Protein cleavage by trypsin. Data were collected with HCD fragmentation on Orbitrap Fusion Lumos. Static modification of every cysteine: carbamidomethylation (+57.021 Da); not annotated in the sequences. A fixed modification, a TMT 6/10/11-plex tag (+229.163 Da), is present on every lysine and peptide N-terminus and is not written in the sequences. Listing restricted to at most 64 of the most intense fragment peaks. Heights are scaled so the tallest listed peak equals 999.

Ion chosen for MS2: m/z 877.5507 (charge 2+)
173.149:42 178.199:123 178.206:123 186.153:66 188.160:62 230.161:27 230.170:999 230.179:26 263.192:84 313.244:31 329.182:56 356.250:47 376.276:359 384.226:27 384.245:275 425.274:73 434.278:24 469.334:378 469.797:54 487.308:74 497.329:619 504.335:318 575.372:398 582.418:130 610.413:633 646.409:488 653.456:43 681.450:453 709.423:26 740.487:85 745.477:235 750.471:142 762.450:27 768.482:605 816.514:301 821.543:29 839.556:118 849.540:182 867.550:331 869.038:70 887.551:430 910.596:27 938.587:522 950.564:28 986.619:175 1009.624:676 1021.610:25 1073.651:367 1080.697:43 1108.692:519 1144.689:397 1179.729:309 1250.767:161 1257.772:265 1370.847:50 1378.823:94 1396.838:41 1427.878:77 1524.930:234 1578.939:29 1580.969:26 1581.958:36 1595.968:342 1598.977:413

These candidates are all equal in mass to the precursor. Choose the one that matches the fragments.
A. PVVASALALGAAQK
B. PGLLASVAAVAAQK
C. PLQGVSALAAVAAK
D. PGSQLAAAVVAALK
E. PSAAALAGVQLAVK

B

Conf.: firm
Peaks accounted for: 230.17 = cleaved tag; 329.18 = ASVA internal; 356.25 = a2; 376.28 = y1; 384.25 = b2; 469.33 = a3; 487.31 = y2-17; 497.33 = b3; 504.34 = y2; 575.37 = y3; 582.42 = a4; 610.41 = b4; 646.41 = y4; 653.46 = a5; 681.45 = b5; 740.49 = a6; 745.48 = y5; 750.47 = b6-18; 768.48 = b6; 816.51 = y6; 839.56 = a7; 849.54 = b7-18; 867.55 = b7; 869.04 = precursor-17^2+; 887.55 = y7; 910.60 = a8; 938.59 = b8; 986.62 = y8; 1009.62 = b9; 1073.65 = y9; 1080.70 = a10; 1108.69 = b10; 1144.69 = y10; 1179.73 = b11; 1250.77 = b12; 1257.77 = y11; 1370.85 = y12; 1378.82 = b13; 1427.88 = y13